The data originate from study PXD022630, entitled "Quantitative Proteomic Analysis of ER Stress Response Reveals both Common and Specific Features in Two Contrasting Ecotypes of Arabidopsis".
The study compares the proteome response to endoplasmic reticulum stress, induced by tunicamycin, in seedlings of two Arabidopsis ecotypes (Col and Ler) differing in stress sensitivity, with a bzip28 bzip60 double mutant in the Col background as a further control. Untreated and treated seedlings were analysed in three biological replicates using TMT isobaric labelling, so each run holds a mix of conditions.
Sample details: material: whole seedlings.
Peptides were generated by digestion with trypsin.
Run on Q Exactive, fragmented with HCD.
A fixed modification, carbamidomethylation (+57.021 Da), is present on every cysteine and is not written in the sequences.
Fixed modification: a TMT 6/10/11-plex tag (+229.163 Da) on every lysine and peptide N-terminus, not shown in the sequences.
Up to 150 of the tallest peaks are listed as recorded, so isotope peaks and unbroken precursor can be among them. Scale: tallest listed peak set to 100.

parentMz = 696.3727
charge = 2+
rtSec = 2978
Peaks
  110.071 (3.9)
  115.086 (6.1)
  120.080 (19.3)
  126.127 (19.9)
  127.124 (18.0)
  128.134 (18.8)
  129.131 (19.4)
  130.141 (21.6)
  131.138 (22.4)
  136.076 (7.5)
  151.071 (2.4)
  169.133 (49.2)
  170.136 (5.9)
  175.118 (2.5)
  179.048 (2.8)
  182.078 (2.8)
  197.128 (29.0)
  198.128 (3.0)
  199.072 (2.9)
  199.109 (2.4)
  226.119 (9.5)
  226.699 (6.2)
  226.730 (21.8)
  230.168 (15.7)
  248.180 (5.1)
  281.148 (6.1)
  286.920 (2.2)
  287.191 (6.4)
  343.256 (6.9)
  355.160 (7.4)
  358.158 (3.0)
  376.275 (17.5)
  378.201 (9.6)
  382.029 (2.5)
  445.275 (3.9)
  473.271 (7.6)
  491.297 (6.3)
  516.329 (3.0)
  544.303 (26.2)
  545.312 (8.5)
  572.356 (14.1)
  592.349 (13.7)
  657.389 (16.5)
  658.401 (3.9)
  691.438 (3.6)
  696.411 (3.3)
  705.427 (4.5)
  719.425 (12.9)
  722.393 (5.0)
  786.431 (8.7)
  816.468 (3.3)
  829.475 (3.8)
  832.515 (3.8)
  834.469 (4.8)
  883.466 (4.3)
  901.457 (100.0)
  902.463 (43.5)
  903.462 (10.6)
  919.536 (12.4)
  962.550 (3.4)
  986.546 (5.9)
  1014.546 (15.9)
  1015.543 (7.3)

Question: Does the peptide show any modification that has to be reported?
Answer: No, nothing to report.

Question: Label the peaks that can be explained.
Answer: 126.13 is tag reporter; 127.12 is tag reporter; 128.13 is tag reporter; 129.13 is tag reporter; 130.14 is tag reporter; 131.14 is tag reporter; 136.08 is imm. Y; 169.13 is internal-PV-CO; 170.14 is internal-PV-CO M+1; 182.08 is y1; 197.13 is internal-PV; 198.13 is internal-PV M+1; 230.17 is whole tag; 281.15 is y2; 287.19 is b1; 358.16 is internal-LED; 378.20 is y3; 445.28 is a2; 473.27 is b2; 544.30 is b3; 545.31 is b3 M+1; 657.39 is b4; 658.40 is b4 M+1; 786.43 is b5; 901.46 is b6; 902.46 is b6 M+1; 903.46 is b6 M+2; 986.55 is a7; 1014.55 is b7; 1015.54 is b7 M+1

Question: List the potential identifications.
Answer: GWALEDLPVY - almost certain, 99%